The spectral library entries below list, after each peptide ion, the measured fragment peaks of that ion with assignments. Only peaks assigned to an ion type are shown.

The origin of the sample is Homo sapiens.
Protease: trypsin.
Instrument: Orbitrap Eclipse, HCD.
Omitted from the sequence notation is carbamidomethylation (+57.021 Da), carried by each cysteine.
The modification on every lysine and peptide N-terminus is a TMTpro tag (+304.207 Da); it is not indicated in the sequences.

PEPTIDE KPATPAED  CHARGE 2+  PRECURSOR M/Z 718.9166
245.076 269 y2-H2O
263.086 104 y2
270.144 193 int. PAT
298.139 250 int. PAE
305.213 412 tag ion
431.176 806 y4
494.824 160 b4-H2O 2+
503.829 999 b4 2+
532.223 142 y5
587.875 305 b6 2+
652.395 184 b7 2+
682.302 94 y7-H2O
700.312 311 y7
709.520 221 a1
709.909 90 parent-H2O 2+
737.515 614 b1
877.608 92 a3
905.604 108 b3
1006.651 105 b4
Posterior probability: 0.95